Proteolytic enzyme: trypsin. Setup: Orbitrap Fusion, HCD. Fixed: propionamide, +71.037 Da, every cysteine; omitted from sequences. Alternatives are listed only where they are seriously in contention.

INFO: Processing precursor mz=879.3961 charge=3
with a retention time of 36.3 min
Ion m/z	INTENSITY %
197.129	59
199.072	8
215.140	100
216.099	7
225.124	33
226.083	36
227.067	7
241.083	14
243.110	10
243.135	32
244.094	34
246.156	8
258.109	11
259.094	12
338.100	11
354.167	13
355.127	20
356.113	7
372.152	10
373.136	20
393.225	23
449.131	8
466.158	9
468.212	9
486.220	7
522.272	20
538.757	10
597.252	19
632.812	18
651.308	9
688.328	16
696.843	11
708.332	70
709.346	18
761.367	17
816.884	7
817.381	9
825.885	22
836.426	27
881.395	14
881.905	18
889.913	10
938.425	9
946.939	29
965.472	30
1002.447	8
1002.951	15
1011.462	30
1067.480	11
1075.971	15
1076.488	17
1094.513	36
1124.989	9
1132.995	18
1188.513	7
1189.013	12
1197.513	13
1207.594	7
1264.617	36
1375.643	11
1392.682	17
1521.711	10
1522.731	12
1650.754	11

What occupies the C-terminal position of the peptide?
Arginine, symbol R.

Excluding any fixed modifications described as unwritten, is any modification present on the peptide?
No modifications to list.

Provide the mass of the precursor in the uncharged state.
Applying (m/z − 1.00728) × 3 yields 2635.166 Da.

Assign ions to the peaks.
215.140 → a2
216.099 → internal-EN-CO
225.124 → b2-H2O
226.083 → internal-EN-H2O
241.083 → internal-EE-H2O
243.110 → internal-NQ
243.135 → b2
244.094 → internal-EN
246.156 → y2
258.109 → internal-QE
259.094 → internal-EE
354.167 → b3-H2O
355.127 → internal-ENE-H2O
372.152 → internal-ENQ
373.136 → internal-ENE
393.225 → y3
468.212 → b4-H2O
486.220 → b4
522.272 → y4
538.757 → y9-H2O++
597.252 → b5-H2O
632.812 → y11++
651.308 → y5
688.328 → y12-NH3++
696.843 → y12++
708.332 → y6
761.367 → y13++
816.884 → y14-H2O++
817.381 → y14-NH3++
825.885 → y14++
836.426 → y7
881.395 → y15-NH3++
881.905 → y15-NH3++ isotope
889.913 → y15++
938.425 → y16-NH3++
946.939 → y16++
965.472 → y8
1002.447 → y17-H2O++
1002.951 → y17-NH3++
1011.462 → y17++
1067.480 → y18-NH3++
1075.971 → y18++
1076.488 → y9-H2O
1094.513 → y9
1132.995 → y19++
1188.513 → y20-H2O++
1189.013 → y20-NH3++
1197.513 → y20++
1207.594 → y10
1264.617 → y11
1375.643 → y12-NH3
1392.682 → y12
1521.711 → y13
1650.754 → y14

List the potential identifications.
ELENEENQEEQGLEEKGEEFAR
Confidence: confident

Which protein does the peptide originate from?
Protein NOXP20 (FAM114A1, Q8IWE2), residues 346 to 367.

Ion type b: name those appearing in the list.
b2 and b4.